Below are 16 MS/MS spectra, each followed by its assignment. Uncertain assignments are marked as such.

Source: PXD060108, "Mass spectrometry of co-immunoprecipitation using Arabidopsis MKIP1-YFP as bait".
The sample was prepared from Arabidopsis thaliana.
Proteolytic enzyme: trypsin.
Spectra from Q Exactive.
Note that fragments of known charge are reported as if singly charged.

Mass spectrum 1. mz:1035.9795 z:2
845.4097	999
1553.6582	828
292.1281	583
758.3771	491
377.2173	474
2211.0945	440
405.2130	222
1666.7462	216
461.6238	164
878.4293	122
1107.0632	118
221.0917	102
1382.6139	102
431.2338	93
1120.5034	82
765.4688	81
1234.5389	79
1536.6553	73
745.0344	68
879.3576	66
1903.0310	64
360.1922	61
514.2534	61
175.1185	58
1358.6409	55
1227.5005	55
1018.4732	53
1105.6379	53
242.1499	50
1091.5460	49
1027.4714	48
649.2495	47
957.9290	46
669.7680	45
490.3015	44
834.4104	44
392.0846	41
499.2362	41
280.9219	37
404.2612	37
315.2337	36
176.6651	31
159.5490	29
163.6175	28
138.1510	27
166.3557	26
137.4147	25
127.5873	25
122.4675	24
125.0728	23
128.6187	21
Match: YGAIIGDFNGW[+31.9898]SPTENAAR - good, 90%
Fragment ions: 175.12 y1, 221.09 b2, 242.15 int. GAI, 292.13 b3, 377.22 a4, 405.21 b4, 431.23 y4, 758.38 y7, 845.41 y8, 1027.47 parent-NH3²⁺, 1120.50 y10, 1234.54 y11, 1553.66 y14, 1666.75 y15

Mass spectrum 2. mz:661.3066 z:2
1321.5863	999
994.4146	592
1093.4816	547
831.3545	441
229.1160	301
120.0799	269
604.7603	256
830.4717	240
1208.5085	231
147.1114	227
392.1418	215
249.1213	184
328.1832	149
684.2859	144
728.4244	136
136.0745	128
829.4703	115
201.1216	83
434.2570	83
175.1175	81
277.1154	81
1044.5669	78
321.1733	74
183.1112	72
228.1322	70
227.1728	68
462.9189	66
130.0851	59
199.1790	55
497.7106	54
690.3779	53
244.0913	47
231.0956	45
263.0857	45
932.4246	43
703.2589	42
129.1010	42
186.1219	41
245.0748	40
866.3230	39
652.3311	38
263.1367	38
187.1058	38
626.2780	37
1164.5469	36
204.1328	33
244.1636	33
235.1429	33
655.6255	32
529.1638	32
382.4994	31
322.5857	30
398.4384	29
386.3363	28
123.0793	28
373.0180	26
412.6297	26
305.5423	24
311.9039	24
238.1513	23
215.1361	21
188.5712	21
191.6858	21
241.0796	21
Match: IDVYFNEASGGK and a sodium ion in place of a proton (+21.982 Da), position not fixed by the fragments - good, 90%
Fragment ions: 120.08 immonium F, 129.10 y1-H2O, 130.09 y1-NH3, 136.07 immonium Y, 147.11 y1, 186.12 y2-H2O, 187.11 y2-NH3, 201.12 a2, 204.13 y2, 229.12 b2, 235.14 int. VY-CO, 263.14 int. VY, 277.12 y6-NH3²⁺, 328.18 b3, 497.71 y9²⁺, 604.76 y11²⁺, 684.29 y7, 831.35 y8, 994.41 y9, 1093.48 y10, 1208.51 y11, 1321.59 parent

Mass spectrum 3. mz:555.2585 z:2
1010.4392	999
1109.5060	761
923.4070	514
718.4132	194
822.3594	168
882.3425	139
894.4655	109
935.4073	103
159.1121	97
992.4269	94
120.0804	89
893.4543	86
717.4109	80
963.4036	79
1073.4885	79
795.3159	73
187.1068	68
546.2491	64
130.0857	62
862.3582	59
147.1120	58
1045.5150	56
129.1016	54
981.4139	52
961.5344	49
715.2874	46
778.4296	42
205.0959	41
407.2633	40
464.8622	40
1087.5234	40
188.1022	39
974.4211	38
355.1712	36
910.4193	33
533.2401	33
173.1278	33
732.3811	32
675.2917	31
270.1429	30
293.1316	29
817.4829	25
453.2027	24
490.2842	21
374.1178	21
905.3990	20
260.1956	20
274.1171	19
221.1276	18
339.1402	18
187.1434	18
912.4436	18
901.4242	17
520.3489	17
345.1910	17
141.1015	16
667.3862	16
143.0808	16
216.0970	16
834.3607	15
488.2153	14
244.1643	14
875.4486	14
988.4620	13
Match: VSTFEEFTK and a sodium ion in place of a proton (+21.982 Da), position not fixed by the fragments - good, 90%
Fragment ions: 120.08 immonium F, 129.10 y1-H2O, 130.09 y1-NH3, 147.11 y1, 159.11 a2, 187.11 b2, 270.14 b3-H2O, 453.20 y7-H2O²⁺, 546.25 y4, 675.29 y5, 715.29 b6, 822.36 y6, 834.36 a7, 862.36 b7, 905.40 y7-H2O, 923.41 y7, 935.41 a8, 963.40 b8, 992.43 y8-H2O, 1010.44 y8, 1109.51 parent

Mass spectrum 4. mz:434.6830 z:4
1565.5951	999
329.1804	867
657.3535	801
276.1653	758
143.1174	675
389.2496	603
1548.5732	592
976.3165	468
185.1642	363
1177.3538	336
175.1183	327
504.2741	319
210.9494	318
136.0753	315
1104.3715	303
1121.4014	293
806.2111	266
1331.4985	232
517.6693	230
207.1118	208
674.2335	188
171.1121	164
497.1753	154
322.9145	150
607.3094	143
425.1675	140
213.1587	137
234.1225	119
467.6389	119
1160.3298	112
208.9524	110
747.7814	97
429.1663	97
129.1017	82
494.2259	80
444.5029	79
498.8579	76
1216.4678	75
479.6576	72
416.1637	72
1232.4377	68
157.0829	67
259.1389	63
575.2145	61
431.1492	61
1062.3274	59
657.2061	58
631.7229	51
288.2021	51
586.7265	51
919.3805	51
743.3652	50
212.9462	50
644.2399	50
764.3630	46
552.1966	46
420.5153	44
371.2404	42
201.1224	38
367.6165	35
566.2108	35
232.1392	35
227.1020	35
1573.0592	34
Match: GLAYDTSDDQQDITR + a calcium ion in place of two protons (+37.947 Da) (site open) - good, 90%
Fragment ions: 136.08 immonium Y, 143.12 a2, 171.11 b2, 175.12 y1, 259.14 y2-NH3, 276.17 y2, 371.24 y3-H2O, 389.25 y3, 504.27 y4, 743.37 y6-NH3, 747.78 y12²⁺, 976.32 b9, 1104.37 b10, 1216.47 y10, 1232.44 b11, 1331.50 y11, 1548.57 y13-NH3, 1565.60 y13

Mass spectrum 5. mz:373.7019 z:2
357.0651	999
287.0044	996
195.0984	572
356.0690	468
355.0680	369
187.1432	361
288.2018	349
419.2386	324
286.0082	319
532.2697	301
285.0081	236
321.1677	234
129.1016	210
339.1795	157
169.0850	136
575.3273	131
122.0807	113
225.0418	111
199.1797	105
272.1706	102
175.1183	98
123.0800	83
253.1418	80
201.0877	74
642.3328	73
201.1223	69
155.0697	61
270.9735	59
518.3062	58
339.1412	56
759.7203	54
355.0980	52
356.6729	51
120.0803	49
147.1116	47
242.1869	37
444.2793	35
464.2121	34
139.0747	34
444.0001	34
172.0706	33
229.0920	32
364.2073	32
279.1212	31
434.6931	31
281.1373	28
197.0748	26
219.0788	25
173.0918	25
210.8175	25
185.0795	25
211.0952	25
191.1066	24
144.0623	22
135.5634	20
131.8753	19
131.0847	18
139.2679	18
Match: NGGVFPR - fair, 80%
Fragment ions: 120.08 immonium F, 172.07 b2, 175.12 y1, 229.09 b3, 272.17 y2, 419.24 y3, 518.31 y4, 575.33 y5

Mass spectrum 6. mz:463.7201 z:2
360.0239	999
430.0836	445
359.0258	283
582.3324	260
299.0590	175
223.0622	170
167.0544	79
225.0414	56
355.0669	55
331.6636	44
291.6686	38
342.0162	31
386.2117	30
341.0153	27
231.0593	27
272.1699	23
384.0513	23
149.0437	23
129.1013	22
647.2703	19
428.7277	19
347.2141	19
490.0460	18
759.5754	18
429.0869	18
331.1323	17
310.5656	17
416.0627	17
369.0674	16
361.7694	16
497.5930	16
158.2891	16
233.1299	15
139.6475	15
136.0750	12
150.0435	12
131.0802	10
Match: DDNPVNPR - tentative, 55%
Fragment ions: 231.06 b2, 272.17 y2, 291.67 y5²⁺, 386.21 y3, 582.33 y5

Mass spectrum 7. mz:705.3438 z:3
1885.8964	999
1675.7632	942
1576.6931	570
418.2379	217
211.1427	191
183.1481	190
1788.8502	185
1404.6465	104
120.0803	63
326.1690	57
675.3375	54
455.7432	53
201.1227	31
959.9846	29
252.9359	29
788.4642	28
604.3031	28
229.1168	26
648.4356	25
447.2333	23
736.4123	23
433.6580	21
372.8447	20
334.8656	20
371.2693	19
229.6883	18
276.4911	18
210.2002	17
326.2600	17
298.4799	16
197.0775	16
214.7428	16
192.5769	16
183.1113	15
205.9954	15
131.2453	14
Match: IDPLVGDLMTSFQAADSGVR and a sodium ion in place of a proton (+21.982 Da), position not fixed by the fragments - tentative, 40%
Fragment ions: 120.08 immonium F, 183.15 int. PL-CO, 201.12 a2, 211.14 int. PL, 229.12 b2, 326.17 b3, 418.24 y4, 604.30 y6, 675.34 y7, 1576.69 y15, 1675.76 y16, 1788.85 y17, 1885.90 y18

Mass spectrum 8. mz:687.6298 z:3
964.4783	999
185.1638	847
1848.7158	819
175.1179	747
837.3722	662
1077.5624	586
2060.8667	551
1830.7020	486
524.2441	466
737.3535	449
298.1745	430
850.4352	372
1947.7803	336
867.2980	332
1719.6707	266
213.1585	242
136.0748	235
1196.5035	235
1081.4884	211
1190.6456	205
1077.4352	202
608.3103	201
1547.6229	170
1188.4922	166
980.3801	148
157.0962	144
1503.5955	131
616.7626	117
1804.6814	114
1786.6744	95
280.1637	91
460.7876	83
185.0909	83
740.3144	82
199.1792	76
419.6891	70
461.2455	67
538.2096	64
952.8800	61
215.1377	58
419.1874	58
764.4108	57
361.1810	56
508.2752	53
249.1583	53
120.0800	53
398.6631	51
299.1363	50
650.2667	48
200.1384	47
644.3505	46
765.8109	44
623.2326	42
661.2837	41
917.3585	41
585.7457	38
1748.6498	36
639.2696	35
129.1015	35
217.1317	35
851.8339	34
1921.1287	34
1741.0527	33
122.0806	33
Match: IVEGDAEDLPFPTDYADR plus a calcium ion in place of two protons (+37.947 Da), site not determined - good, 90%
Fragment ions: 120.08 immonium F, 136.07 immonium Y, 175.12 y1, 185.16 a2, 213.16 b2, 361.18 y3, 419.19 y7²⁺, 524.24 y4, 639.27 y5, 740.31 y6, 837.37 y7, 851.83 y15-NH3²⁺, 867.30 b8, 980.38 b9, 1077.44 b10, 1081.49 y9, 1547.62 y13, 1719.67 y15, 1830.70 y16-H2O, 1848.72 y16, 1947.78 y17, 2060.87 parent

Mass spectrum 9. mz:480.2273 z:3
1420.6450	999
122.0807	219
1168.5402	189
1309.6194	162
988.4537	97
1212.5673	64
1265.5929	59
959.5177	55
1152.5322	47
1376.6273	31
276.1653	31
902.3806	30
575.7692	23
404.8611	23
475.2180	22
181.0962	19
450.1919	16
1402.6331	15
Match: EPPIPYWLETR with a calcium ion in place of two protons (+37.947 Da) (unlocalised) - speculative, 30%
Fragment ions: 276.17 y2, 404.86 y9³⁺, 1212.57 y9, 1309.62 y10

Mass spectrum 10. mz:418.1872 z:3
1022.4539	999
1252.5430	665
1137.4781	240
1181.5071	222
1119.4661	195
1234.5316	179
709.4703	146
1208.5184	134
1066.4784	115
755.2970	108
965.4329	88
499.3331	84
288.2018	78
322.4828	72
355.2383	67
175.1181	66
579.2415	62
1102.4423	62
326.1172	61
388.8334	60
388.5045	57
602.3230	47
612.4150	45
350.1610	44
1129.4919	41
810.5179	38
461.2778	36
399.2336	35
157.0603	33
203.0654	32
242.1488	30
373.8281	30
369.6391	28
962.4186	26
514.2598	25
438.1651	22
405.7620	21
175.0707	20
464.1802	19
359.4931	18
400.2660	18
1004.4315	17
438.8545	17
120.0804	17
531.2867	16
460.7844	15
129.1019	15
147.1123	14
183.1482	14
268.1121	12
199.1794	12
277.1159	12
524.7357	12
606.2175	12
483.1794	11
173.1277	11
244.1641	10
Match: ADTPIDANEIR and a calcium ion in place of two protons (+37.947 Da), position not fixed by the fragments - good, 90%
Fragment ions: 175.12 y1, 288.20 y2, 322.48 y8³⁺, 369.64 y6-NH3²⁺, 399.23 y3-H2O, 514.26 y4-NH3, 524.74 y9-H2O²⁺, 531.29 y4, 602.32 y5, 755.30 y6, 965.43 y8, 1066.48 y9, 1181.51 y10, 1252.54 parent

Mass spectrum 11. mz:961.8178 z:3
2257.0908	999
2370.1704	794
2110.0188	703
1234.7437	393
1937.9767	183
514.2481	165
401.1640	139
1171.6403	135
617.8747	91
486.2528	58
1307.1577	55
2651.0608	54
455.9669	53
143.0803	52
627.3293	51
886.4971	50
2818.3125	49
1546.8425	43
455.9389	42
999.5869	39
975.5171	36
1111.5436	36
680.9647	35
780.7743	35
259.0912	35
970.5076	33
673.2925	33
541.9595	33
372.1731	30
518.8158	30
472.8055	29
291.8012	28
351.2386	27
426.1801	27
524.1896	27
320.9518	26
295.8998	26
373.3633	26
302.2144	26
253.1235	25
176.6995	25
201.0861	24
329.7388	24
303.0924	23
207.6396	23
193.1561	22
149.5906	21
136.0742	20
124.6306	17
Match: AAEEIIFGDSEVTTGAVGDLQQITGLAR with a sodium ion in place of a proton (+21.982 Da) (unlocalised) - tentative, 40%
Fragment ions: 143.08 b2, 201.09 int. AE, 259.09 int. EE, 372.17 int. EEI, 401.16 b4, 486.25 a5, 514.25 b5, 627.33 b6, 886.50 y8, 999.59 y9, 1171.64 y11, 1937.98 y19, 2110.02 y21, 2257.09 y22, 2370.17 y23

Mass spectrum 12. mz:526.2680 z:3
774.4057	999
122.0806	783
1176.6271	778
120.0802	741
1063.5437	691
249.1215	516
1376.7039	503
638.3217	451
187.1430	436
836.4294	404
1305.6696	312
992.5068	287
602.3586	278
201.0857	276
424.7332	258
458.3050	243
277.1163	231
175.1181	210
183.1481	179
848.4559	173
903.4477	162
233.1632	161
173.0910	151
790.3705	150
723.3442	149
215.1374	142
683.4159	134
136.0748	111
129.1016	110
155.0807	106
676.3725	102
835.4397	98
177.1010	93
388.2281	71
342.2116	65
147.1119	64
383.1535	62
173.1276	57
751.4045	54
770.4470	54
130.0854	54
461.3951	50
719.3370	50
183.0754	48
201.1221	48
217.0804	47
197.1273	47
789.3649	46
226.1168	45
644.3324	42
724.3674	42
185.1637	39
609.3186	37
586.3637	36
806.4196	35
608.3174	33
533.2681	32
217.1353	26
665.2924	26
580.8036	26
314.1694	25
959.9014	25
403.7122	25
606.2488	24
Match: EAAELAAESPQGILR + a sodium ion in place of a proton (+21.982 Da) (site open) - good, 90%
Fragment ions: 173.09 a2, 175.12 y1, 183.08 b2-H2O, 201.09 b2, 314.17 int. AEL, 342.21 y6²⁺, 383.15 b4-H2O, 458.31 y4, 586.36 y5, 644.33 y12-H2O²⁺, 683.42 y6, 770.45 y7, 992.51 y9, 1063.54 y10, 1176.63 y11, 1305.67 y12, 1376.70 y13

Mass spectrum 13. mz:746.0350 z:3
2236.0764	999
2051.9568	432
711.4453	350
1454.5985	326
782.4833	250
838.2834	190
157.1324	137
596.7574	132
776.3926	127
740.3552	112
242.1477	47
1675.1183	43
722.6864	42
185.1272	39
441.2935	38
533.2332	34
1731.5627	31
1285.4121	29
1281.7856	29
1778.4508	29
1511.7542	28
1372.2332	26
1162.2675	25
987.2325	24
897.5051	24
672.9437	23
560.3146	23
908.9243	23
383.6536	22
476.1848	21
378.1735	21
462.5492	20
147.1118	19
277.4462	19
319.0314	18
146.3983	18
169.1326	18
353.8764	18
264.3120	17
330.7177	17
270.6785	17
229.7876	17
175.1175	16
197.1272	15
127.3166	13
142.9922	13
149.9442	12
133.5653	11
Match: ALGEAQDDILQFDAPVLINR plus a calcium ion in place of two protons (+37.947 Da), site not determined - tentative, 40%
Fragment ions: 157.13 a2, 169.13 int. PV-CO, 175.12 y1, 185.13 b2, 197.13 int. PV, 242.15 b3, 711.45 y6, 740.36 parent-NH3³⁺, 776.39 y13²⁺, 782.48 y7, 838.28 b8, 897.51 y8, 1454.60 b13, 2051.96 y18, 2236.08 parent

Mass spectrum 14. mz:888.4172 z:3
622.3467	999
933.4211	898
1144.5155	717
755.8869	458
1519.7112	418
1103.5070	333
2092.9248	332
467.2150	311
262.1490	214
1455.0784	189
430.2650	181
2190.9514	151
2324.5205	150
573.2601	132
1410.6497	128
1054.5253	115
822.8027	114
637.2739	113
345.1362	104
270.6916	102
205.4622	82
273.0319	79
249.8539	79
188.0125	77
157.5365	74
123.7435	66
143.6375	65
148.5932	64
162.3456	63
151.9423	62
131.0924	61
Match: SDAALLNLEEGSSPIPNPSTAAEDSR plus a sodium ion in place of a proton (+21.982 Da), site not determined - tentative, 40%
Fragment ions: 262.15 y2, 345.14 b4, 467.22 y9²⁺, 933.42 y9, 1103.51 y21²⁺, 1144.52 y11, 1519.71 b15, 2092.92 y20

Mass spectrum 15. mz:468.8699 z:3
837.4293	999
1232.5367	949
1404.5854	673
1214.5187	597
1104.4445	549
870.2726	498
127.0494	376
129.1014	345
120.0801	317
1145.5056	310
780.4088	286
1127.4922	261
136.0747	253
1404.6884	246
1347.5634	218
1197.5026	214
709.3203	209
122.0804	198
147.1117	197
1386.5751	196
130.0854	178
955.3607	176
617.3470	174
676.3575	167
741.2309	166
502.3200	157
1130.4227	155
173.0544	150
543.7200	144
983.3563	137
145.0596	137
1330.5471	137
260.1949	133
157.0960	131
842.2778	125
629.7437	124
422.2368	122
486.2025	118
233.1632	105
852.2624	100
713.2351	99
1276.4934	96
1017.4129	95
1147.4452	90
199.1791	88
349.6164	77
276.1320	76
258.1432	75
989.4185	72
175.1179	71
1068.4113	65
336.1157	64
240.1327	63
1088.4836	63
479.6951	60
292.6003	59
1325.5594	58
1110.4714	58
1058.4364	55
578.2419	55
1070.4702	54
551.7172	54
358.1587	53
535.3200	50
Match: GDSGVSAEEIFQK with a calcium ion in place of two protons (+37.947 Da); the site is not settled - good, 90%
Fragment ions: 120.08 immonium F, 129.10 y1-H2O, 130.09 y1-NH3, 145.06 a2, 147.11 y1, 173.05 b2, 258.14 y2-NH3, 422.24 y3, 486.20 y8-H2O²⁺, 535.32 y4, 842.28 a9, 852.26 b9-H2O, 870.27 b9, 955.36 a10, 983.36 b10, 989.42 y8, 1070.47 y9-H2O, 1088.48 y9, 1127.49 y10-H2O, 1130.42 b11, 1145.51 y10, 1214.52 y11-H2O, 1232.54 y11, 1330.55 y12-NH3, 1347.56 y12, 1404.59 parent

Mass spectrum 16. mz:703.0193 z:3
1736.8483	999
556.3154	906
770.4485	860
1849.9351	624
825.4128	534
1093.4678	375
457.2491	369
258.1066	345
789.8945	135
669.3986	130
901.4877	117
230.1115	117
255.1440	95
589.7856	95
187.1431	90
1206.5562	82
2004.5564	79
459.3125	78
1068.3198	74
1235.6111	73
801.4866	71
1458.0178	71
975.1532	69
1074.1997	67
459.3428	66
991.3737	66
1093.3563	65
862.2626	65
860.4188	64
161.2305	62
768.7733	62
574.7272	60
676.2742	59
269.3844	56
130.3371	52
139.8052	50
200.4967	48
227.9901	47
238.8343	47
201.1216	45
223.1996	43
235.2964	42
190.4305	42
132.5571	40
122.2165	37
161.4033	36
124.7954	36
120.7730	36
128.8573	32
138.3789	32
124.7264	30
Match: AGELSAAEIDNLMTIVANPR plus a sodium ion in place of a proton (+21.982 Da), site not determined - good, 90%
Fragment ions: 201.12 int. LS, 230.11 a3, 255.14 y2-NH3, 258.11 b3, 457.25 y4, 556.32 y5, 669.40 y6, 770.45 y7, 789.89 y14²⁺, 825.41 y15²⁺, 860.42 y16-NH3²⁺, 901.49 y8, 1093.47 b11, 1206.56 b12, 1736.85 y16, 1849.94 y17